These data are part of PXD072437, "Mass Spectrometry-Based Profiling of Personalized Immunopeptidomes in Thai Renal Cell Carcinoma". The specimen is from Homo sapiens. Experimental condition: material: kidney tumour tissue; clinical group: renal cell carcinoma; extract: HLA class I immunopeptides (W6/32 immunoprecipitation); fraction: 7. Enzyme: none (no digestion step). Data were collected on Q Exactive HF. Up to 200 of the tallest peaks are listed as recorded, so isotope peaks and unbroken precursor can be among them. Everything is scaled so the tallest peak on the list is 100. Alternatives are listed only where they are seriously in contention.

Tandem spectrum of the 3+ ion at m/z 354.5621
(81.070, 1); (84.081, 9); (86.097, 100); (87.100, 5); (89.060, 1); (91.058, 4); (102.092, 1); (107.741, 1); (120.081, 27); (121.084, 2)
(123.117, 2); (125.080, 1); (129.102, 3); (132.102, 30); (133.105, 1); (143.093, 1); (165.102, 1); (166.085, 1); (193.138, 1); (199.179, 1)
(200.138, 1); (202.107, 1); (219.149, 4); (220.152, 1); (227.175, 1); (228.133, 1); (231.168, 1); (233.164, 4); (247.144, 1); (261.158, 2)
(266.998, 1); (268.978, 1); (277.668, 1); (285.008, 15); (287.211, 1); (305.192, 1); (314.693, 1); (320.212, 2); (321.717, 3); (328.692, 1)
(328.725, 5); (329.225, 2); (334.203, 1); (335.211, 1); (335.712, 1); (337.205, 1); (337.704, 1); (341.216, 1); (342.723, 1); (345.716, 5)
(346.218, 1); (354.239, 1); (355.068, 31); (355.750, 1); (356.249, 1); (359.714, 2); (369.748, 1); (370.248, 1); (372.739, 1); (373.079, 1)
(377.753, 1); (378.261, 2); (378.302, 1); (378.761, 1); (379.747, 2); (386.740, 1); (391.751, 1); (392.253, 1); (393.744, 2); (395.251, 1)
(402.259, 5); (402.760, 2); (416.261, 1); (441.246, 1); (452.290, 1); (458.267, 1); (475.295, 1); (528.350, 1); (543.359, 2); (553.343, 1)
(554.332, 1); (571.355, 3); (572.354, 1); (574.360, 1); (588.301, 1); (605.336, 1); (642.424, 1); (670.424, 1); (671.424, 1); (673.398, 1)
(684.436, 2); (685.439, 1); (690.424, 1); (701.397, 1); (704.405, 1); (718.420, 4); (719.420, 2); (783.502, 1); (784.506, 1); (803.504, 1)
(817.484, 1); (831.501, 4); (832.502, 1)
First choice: KKKADIVFL
Conf.: 0.80
Precursor neutral mass: 1060.664 Da
What each peak is:
imm K-NH3 84.081
imm L/I 86.097
imm L/I isotope 87.100
imm F 120.081
imm F isotope 121.084
b2++ 129.102
y1 132.102
y1 isotope 133.105
int KA 200.138
int VF-CO 219.149
int VF-CO isotope 220.152
int VF 247.144
y2-H2O 261.158
b5-NH3++ 277.668
b6++ 342.723
a5 543.359
b5-H2O 553.343
b5-NH3 554.332
b5 571.355
b5 isotope 572.354
b6 684.436
b6 isotope 685.439
b7 783.502
b7 isotope 784.506